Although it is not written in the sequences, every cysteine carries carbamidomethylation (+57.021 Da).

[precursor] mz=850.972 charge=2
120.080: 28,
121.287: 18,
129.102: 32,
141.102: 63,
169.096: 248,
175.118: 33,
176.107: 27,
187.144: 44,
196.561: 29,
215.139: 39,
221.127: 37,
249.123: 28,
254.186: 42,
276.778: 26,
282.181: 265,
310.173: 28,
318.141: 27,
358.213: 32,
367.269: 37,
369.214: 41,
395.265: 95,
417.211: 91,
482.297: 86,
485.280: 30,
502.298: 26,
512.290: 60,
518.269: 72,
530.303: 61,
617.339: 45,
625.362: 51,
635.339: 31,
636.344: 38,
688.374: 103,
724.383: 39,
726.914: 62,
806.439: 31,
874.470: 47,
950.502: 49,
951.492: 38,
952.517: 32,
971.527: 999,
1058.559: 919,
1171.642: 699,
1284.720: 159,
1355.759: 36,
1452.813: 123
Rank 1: FTPAILSPSVAVSQQR
Reliability: near certain
PTMs: none
Molecular formula: C76H125N21O23
Theoretical neutral mass: 1699.9257 Da
Explained intensity: 86%
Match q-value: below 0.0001
From protein: Uncharacterized protein (TGME49_212090, S8GEJ3)
Position in protein: 111-126
Protein's organism: Toxoplasma gondii
Explained peaks: 120.080 -> immonium F | 141.102 -> internal-PA-CO | 169.096 -> internal-PA | 175.118 -> y1 | 221.127 -> a2 | 249.123 -> b2 | 282.181 -> internal-PAI | 395.265 -> internal-PAIL | 417.211 -> b4 | 482.297 -> internal-PAILS | 512.290 -> b5-H2O | 518.269 -> y4 | 530.303 -> b5 | 617.339 -> y5 | 625.362 -> b6-H2O | 688.374 -> y6 | 726.914 -> y14++ | 874.470 -> y8 | 971.527 -> y9 | 1058.559 -> y10 | 1171.642 -> y11 | 1284.720 -> y12 | 1355.759 -> y13 | 1452.813 -> y14

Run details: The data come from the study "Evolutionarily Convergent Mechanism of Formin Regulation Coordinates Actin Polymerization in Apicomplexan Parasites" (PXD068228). Species sampled: Toxoplasma gondii ME49. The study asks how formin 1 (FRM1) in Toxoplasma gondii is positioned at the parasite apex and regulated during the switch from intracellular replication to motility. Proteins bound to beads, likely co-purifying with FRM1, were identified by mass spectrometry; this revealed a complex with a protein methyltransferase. Experimental condition: strain: ME49; extract: in-gel tryptic digest. Digestion protease: trypsin. The peptides were measured on Orbitrap Eclipse.